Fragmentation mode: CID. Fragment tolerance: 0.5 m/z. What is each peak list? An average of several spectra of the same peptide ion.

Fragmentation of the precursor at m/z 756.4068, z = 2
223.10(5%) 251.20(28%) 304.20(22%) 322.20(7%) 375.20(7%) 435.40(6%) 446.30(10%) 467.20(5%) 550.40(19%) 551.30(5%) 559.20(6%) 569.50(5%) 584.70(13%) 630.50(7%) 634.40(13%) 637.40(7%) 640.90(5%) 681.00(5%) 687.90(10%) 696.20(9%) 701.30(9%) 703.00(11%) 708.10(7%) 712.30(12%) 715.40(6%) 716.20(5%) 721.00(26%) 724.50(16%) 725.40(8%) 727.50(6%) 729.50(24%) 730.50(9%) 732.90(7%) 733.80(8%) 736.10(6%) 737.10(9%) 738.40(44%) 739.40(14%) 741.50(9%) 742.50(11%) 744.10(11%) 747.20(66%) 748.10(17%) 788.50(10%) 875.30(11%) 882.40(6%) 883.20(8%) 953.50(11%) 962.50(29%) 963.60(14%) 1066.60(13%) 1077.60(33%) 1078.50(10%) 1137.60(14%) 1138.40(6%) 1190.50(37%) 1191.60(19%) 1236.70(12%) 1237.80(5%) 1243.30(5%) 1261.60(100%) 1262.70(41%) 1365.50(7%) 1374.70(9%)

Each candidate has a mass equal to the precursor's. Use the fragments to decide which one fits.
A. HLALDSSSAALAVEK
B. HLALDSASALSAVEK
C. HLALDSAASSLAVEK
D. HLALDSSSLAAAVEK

Choice A (HLALDSSSAALAVEK). Matched b and y ions: 26 for A, 20 for B, 23 for C and 22 for D.

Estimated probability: 99%
Peaks accounted for: 375.20 y3 +VEK, 446.30 y4 +A, 559.20 y5 +L, 630.50 y6 +A, 701.30 y7 +A, 788.50 y8 +S, 875.30 y9 +S, 962.50 y10 +S, 1077.60 y11 +D, 1190.50 y12 +L, 1261.60 y13 +A, 1374.70 y14 +L, 687.90 y14^2+, 251.20 b2 +HL, 322.20 b3 +A, 435.40 b4 +L, 550.40 b5 +D, 637.40 b6 +S, 724.50 b7 +S, 882.40 b9 +SA, 953.50 b10 +A, 1066.60 b11 +L, 1137.60 b12 +A, 569.50 b12^2+, 1236.70 b13 +V, 304.20 b3-H2O, 223.10 a2, 747.20 precursor-H2O^2+, 551.30 b5 iso1, 725.40 b7 iso1, 963.60 y10 iso1, 1078.50 y11 iso1, 1138.40 b12 iso1, 1191.60 y12 iso1, 1237.80 b13 iso1, 1262.70 y13 iso1